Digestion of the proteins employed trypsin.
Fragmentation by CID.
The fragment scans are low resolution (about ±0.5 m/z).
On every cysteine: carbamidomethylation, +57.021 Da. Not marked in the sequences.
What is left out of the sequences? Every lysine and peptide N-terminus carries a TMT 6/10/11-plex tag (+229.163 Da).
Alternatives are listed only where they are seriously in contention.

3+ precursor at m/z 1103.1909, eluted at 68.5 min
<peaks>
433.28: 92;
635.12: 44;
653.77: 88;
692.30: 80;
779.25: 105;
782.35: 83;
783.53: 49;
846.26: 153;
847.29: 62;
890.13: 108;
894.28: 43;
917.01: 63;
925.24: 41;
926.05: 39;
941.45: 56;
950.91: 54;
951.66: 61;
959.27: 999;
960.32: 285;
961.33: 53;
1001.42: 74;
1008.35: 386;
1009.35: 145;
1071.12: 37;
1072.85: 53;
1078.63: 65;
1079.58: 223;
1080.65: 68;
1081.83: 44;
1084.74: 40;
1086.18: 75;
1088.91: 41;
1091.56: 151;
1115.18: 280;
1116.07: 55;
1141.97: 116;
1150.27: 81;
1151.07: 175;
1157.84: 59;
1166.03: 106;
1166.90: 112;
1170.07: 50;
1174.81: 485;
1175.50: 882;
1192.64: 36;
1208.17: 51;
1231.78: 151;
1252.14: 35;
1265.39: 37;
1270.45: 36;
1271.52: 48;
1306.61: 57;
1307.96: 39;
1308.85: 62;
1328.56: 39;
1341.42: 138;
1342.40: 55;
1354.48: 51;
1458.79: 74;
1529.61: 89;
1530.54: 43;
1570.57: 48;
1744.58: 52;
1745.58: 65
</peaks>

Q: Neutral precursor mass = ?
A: Using (m/z − 1.00728) × 3, the mass is 3306.551 Da.

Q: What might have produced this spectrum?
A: ENQGSTLPGSEEASQQENLAGGDSGSDGK (99%)

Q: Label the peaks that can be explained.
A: y2 433.28 | y4 635.12 | y12²⁺ 653.77 | y5 692.30 | y6 779.25 | y14²⁺ 782.35 | b6 or y15²⁺ 846.26 | y16²⁺ 890.13 | y7 894.28 | y17²⁺ 925.24 | b7-H2O 941.45 | b7 959.27 | b7 M+1 960.32 | b17²⁺ 1001.42 | y9 1008.35 | y9 M+1 1009.35 | y10 1079.58 | y10 M+1 1080.65 | y20-H2O²⁺ 1088.91 | b19²⁺ 1115.18 | b20-H2O²⁺ or b20-NH3²⁺ 1141.97 | b20²⁺ 1150.27 | y22-H2O²⁺ 1166.03 | b21-H2O²⁺ 1170.07 | y22²⁺ 1174.81 | y11 1192.64 | y23²⁺ 1231.78 | y12 1306.61 | y26²⁺ 1354.48 | b13 1529.61 | b13 M+1 1530.54 | b15 1744.58 | b15 M+1 1745.58

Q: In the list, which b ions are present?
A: b7, b13, b15, b17, b19 and b20.